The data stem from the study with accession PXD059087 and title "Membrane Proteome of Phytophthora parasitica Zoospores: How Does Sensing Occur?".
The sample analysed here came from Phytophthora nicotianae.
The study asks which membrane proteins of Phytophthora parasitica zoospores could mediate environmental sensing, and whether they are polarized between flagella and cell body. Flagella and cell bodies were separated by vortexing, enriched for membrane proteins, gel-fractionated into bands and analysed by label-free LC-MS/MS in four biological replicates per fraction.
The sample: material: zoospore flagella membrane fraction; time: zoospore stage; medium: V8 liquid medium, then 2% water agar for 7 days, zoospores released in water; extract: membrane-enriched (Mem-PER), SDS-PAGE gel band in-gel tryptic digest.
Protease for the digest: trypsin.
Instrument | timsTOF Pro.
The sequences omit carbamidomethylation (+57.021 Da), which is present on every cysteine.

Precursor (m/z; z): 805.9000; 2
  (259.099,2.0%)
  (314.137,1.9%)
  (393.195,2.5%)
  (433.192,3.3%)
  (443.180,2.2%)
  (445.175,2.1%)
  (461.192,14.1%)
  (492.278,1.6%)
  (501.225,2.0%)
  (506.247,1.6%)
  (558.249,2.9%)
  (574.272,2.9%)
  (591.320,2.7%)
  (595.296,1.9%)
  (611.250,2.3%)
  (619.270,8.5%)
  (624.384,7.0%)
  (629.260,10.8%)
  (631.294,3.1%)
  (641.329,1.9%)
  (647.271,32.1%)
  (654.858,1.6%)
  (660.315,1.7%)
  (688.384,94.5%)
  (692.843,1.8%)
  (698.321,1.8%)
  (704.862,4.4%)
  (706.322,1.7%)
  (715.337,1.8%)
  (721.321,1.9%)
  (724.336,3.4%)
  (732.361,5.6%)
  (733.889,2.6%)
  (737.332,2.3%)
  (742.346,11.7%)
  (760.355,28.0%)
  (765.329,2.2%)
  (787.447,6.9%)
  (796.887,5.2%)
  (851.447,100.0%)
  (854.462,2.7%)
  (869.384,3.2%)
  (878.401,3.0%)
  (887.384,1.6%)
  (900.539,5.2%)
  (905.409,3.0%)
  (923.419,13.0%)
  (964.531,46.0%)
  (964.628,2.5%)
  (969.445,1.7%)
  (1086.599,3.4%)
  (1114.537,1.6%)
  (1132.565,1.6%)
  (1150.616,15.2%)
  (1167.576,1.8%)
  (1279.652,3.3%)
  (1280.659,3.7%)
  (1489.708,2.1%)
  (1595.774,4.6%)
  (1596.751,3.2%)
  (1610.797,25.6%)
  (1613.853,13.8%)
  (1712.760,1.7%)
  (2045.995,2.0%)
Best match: TTEEWIYPVVM(+15.99)AR - 99%
Modifications: oxidation on M11
Elemental formula: C73H111N17O22S
Mass error: +2.7 ppm
Explained intensity: 81%
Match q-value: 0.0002
Neutral mass: 1609.785 Da
Order not shown by the fragments: P8-V10, M11-R13
Fragment ions:
b3-H2O 314.14
y3 393.20
a4 433.19
b4-H2O 443.18
internal EEW 445.18
b4 461.19
y6-CH4SO 624.38
b5-H2O 629.26
b5 647.27
y6 688.38
y11²⁺ 704.86
a6 732.36
b6-H2O 742.35
b6 760.36
y7-CH4SO 787.45
parent-H2O²⁺ 796.89
y7 851.45
y8-CH4SO 900.54
b7-H2O 905.41
b7 923.42
y8 964.53
y9 1150.62
y10 1279.65
y10 M+1 1280.66
parent 1610.80